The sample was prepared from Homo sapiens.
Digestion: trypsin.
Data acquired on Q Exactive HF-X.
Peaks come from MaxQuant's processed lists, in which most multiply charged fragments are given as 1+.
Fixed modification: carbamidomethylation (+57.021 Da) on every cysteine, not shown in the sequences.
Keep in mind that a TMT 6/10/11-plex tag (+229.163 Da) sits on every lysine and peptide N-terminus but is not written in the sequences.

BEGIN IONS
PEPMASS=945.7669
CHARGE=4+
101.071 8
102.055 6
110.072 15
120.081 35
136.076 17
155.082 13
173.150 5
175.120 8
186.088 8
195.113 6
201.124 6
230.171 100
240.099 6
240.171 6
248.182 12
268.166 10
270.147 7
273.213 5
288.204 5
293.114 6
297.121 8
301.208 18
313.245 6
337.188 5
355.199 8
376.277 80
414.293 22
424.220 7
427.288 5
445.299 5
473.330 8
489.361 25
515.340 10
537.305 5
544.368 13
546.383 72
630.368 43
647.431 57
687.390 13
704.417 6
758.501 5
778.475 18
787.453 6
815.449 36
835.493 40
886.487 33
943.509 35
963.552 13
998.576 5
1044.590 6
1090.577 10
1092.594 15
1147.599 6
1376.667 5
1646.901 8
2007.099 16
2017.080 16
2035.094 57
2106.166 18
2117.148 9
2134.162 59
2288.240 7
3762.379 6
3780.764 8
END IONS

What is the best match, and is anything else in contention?
#1 AITDGQAGFGNDTLSKVPGISSIEQGMTGLK | firm, 99%

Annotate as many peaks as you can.
ion	m/z
imm. Q	101.071
imm. E	102.055
imm. F	120.081
PG internal	155.082
GQ internal	186.088
LS internal	201.124
intact tag	230.171
PGI internal	268.166
a1	273.213
b1	301.208
PGIS internal	355.199
y1	376.277
b2	414.293
SK-H2O internal	427.288
SK internal	445.299
y2	489.361
b3	515.340
SKV internal	544.368
y3	546.383
b4	630.368
y4	647.431
b5	687.390
y5	778.475
a6	787.453
b6	815.449
y6	835.493
b7	886.487
b8	943.509
y7	963.552
b9	1090.577
y8	1092.594
b10	1147.599
b12	1376.667
y14	1646.901
a16	2007.099
b16-H2O	2017.080
b16	2035.094
a17	2106.166
b17-NH3	2117.148
b17	2134.162
b19	2288.240

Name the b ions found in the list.
b1, b2, b3, b4, b5, b6, b7, b8, b9, b10, b12, b16, b17 and b19.

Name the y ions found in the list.
y1, y2, y3, y4, y5, y6, y7, y8 and y14.

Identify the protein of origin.
YTH domain-containing family protein 3 (YTHDF3, Q7Z739), residues 165 to 195.

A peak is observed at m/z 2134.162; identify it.
At m/z 2134.162 the ion is b17, which denotes the first 17 residues (AITDGQAGFGNDTLSKV), charge 1+.